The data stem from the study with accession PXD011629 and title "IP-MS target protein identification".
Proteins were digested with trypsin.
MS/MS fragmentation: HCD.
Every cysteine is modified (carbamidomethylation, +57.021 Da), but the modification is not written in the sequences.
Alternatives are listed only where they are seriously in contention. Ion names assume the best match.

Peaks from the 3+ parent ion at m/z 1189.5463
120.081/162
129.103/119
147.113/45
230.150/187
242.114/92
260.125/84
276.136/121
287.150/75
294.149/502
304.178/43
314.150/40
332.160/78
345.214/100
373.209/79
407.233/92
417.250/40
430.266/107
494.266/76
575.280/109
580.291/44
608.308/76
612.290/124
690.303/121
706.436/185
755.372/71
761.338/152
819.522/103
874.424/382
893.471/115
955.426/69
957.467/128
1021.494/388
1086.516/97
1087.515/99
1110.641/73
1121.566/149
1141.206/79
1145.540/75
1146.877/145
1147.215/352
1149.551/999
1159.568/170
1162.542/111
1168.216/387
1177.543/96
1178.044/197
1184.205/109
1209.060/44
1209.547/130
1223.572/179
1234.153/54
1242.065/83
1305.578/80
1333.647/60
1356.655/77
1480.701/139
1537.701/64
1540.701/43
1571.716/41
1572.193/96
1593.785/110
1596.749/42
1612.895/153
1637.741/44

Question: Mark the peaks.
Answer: 147.113 = y1 +K; 294.149 = y2 +M[+15.9949]; 407.233 = y3 +I; 494.266 = y4 +S; 608.308 = y5 +N; 755.372 = y6 +F; 957.467 = y8 +TT; 1086.516 = y9 +E; 1223.572 = y10 +H; 612.290 = y10^2+; 1209.547 = y21^2+; 304.178 = b2 +FR; 690.303 = b5 +CPE; 761.338 = b6 +A; 874.424 = b7 +L; 1021.494 = b8 +F; 1149.551 = b9 +Q; 575.280 = b9^2+; 1333.647 = b11 +PS; 1480.701 = b12 +F; 1593.785 = b13 +L; 1305.578 = b22^2+; 129.103 = y1-H2O; 230.150 = y2-CH4SO; 276.136 = y2-H2O; 430.266 = y4-CH4SO; 893.471 = y8-CH4SO; 1159.568 = y10-CH4SO; 580.291 = y10-CH4SO^2+; 1177.543 = y21-CH4SO^2+; 287.150 = b2-NH3; 955.426 = b16-NH3^2+; 1572.193 = b27-NH3^2+; 1168.216 = prec-CH4SO^3+; 314.150 = internal PSF-H2O; 332.160 = internal PSF; 120.081 = imm(F); 1087.515 = y9 isotope; 1178.044 = y21-CH4SO^2+ isotope

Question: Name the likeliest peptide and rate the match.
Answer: FRCPEALFQPSFLGM[+15.9949]ESCGIHETTFNSIM[+15.9949]K - very high

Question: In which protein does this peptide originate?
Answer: Actin, cytoplasmic 1 (actba, Q7ZVI7, Danio rerio), residues 255 to 284; the same sequence is also encoded elsewhere (other genes: 3).

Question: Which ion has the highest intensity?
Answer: m/z: 1149.551 | Ion: b9 | Description: the first 9 residues (FRCPEALFQ), charge 1+

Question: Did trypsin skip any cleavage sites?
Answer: 1: after R2.